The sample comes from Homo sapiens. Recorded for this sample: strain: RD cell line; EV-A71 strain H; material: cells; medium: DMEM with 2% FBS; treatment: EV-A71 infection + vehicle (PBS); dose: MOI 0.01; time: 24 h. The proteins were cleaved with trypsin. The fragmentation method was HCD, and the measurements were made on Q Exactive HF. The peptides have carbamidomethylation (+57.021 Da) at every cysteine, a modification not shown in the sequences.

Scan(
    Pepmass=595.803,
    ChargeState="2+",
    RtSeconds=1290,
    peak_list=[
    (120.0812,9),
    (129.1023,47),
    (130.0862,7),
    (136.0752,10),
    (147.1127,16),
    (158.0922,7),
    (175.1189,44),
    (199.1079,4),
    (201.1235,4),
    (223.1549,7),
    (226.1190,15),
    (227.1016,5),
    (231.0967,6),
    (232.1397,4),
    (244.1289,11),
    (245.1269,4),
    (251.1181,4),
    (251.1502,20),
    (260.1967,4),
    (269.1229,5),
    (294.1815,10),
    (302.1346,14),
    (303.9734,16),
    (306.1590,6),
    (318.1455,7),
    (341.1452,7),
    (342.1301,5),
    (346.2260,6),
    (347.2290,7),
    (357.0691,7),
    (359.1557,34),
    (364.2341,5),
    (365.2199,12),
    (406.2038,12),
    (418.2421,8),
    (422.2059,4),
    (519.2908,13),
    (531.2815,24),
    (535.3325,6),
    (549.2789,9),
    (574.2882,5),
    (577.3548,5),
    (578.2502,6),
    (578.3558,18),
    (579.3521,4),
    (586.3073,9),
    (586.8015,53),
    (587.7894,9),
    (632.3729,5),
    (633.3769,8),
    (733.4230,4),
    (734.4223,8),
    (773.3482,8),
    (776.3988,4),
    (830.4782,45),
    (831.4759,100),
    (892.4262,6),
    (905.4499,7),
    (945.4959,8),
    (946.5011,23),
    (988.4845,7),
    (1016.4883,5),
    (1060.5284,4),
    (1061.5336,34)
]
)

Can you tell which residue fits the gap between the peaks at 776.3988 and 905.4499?
Observed difference: 129.0511. Matching residue: glutamate (E). Residue mass: 129.0426.

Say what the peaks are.
y1 +R = 175.1189, y4 +GSV = 418.2421, y5 +M = 549.2789, y7 +NL = 776.3988, y8 +E = 905.4499, y9 +R = 1061.5336, y9++ = 531.2815, b6 = 773.3482, b9 +GSV = 1016.4883, y1-NH3 = 158.0922, b2-NH3 = 269.1229, a9 = 988.4845, precursor-H2O++ = 586.8015

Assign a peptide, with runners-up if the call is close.
ERENLMGSVR (0.99)
Further peaks fit a co-eluting peptide: KDDPTLLSSGR/2 at m/z 594.82, with y2 = 232.1397, b2 = 244.1289, b3 = 359.1557, y4 = 406.2038, y5 = 519.2908, y6 = 632.3729, y7 = 733.4230, y9 = 945.4959, y10 = 1060.5284